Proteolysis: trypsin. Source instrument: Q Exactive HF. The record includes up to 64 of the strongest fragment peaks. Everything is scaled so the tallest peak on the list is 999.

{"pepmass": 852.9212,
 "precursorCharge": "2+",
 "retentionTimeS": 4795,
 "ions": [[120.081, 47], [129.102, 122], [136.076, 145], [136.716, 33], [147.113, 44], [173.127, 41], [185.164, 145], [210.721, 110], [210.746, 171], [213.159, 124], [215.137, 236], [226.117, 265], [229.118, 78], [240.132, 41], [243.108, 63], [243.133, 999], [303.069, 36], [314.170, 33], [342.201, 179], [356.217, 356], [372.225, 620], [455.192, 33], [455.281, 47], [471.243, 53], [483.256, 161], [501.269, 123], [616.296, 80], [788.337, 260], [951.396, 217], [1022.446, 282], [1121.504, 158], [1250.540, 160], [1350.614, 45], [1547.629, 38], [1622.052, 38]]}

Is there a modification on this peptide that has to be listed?
No, none to report.

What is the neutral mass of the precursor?
1703.828 Da [(m/z − 1.00728) × 2].

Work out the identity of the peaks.
129.102 [y_1-H2O+] | 136.076 [immonium Y] | 147.113 [y_1+] | 185.164 [LV-CO internal] | 213.159 [LV internal] | 215.137 [a_2+] | 226.117 [PQ internal] | 229.118 [VE internal] | 243.133 [b_2+] | 342.201 [ELV internal] | 356.217 [b_3+] | 372.225 [y_3+] | 455.281 [b_4+] | 471.243 [ELVE internal] | 483.256 [y_4-H2O+] | 501.269 [y_4+] | 616.296 [y_5+] | 788.337 [y_7+] | 951.396 [y_8+] | 1022.446 [y_9+] | 1121.504 [y_10+] | 1250.540 [y_11+]

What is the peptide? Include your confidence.
LELVEVAYGDDEPQK - confident, 99%

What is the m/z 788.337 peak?
The m/z 788.337 peak is y_7+, meaning the last 7 residues (GDDEPQK), charge 1+.